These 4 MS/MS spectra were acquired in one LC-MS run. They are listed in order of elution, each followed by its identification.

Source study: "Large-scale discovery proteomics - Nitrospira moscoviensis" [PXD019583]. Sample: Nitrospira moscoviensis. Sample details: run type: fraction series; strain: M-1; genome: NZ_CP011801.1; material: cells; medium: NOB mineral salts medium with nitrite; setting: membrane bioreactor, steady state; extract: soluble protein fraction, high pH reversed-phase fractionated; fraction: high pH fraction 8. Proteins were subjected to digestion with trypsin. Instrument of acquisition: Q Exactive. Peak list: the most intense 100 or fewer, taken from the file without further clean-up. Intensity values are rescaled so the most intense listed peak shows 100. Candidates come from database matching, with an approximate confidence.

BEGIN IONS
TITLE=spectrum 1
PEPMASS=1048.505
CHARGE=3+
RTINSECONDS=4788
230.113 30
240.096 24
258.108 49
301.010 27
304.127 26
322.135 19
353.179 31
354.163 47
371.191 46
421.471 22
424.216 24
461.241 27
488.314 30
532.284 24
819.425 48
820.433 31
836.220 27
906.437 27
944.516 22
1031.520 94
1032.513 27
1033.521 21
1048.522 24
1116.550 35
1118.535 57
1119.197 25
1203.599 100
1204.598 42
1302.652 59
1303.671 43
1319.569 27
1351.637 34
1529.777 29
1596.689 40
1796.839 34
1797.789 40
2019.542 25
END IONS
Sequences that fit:
#1 QELAPVEDQSHISLFMEASPDSTVAATNR - fairly confident
Elemental formula: C133H211N37O49S; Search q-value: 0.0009; Species: Nitrospira moscoviensis; Precursor neutral mass: 3142.493 Da
Assignments: 461.241 is y4, 532.284 is y5, 819.425 is y8, 1031.520 is y10, 1118.535 is y11, 1796.839 is y17, 1351.637 is y25^2, 258.108 is b2, 371.191 is b3, 240.096 is b2-18, 353.179 is b3-18, 354.163 is b3-17, 424.216 is b4-18, 1529.777 is b14-18, 230.113 is a2, 820.433 is y8 iso1

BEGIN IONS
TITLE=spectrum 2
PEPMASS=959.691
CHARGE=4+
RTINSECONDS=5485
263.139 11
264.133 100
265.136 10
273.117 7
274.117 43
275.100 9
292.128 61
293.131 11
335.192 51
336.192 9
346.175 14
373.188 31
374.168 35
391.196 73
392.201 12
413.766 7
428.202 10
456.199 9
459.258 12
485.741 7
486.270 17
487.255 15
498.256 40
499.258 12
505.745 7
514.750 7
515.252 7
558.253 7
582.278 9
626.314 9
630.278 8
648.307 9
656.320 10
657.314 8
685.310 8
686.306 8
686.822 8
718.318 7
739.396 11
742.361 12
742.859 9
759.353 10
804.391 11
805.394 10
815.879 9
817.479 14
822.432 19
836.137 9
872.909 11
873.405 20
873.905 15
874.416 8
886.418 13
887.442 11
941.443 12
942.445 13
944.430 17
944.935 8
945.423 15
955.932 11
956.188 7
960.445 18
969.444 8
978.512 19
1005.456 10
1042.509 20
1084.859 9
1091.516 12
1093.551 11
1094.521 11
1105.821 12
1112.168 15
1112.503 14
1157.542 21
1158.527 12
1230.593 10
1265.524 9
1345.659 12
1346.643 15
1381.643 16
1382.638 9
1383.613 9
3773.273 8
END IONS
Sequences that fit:
#1 QYVIFGNHSLFGHFDWANTGYSHDGVM[+15.9949]LQYSTK - fairly confident
Elemental formula: C176H243N45O51S; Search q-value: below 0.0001; Species: Nitrospira moscoviensis; Precursor neutral mass: 3834.735 Da
Assignments: 335.192 is y3, 498.256 is y4, 626.314 is y5, 739.396 is y6, 886.418 is y7, 1042.509 is y9, 1157.542 is y10, 1381.643 is y12, 944.430 is y17^2, 1005.456 is y26^3, 292.128 is b2, 391.196 is b3, 822.432 is y7-64, 1093.551 is y10-64, 274.117 is b2-18, 275.100 is b2-17, 373.188 is b3-18, 374.168 is b3-17, 486.270 is b4-18, 487.255 is b4-17, 804.391 is b7-18, 941.443 is b8-18, 942.445 is b8-17, 514.750 is b9-18^2, 1345.659 is b12-18, 1346.643 is b12-17, 742.361 is b13-17^2, 815.879 is b14-17^2, 872.909 is b15-18^2, 873.405 is b15-17^2, 264.133 is a2, 263.139 is internal YV, 273.117 is internal NTG, 456.199 is internal FGNH, 265.136 is a2 iso1, 293.131 is b2 iso1, 336.192 is y3 iso1, 392.201 is b3 iso1, 499.258 is y4 iso1, 515.252 is b9-18^2 iso1, 742.859 is b13-17^2 iso1, 805.394 is b7-18 iso1, 873.905 is b15-17^2 iso1, 944.935 is y17^2 iso1, 1382.638 is y12 iso1

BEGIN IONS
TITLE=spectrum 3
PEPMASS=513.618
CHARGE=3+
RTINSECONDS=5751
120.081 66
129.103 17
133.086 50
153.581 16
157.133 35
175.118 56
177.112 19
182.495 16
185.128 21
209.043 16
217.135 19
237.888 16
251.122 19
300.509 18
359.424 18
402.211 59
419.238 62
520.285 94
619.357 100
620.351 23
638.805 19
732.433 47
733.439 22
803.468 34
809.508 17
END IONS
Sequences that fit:
#1 MFTGSLVAIVTPFR - fairly confident
Elemental formula: C72H115N17O18S; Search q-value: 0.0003; Species: Nitrospira moscoviensis; Precursor neutral mass: 1537.832 Da
Assignments: 175.118 is y1, 419.238 is y3, 520.285 is y4, 619.357 is y5, 732.433 is y6, 803.468 is y7, 402.211 is y3-17, 251.122 is a2, 157.133 is internal AI-28, 185.128 is internal AI, 120.081 is immonium F, 733.439 is y6 iso1

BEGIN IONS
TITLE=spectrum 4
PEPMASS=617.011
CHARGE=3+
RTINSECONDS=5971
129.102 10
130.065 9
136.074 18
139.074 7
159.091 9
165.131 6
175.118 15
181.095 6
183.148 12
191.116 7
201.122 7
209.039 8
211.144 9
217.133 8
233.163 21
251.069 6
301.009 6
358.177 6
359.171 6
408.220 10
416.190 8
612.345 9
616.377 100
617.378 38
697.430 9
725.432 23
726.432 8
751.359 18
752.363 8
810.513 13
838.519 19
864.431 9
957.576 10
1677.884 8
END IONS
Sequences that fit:
#1 SARPLSLLFIDLDNFK - fairly confident
Elemental formula: C86H137N21O24; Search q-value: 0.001; Species: Nitrospira moscoviensis; Precursor neutral mass: 1848.011 Da
Assignments: 408.220 is y3, 751.359 is y6, 864.431 is y7, 612.345 is b6, 725.432 is b7, 838.519 is b8, 129.102 is y1-18, 697.430 is a7, 810.513 is a8, 726.432 is b7 iso1, 752.363 is y6 iso1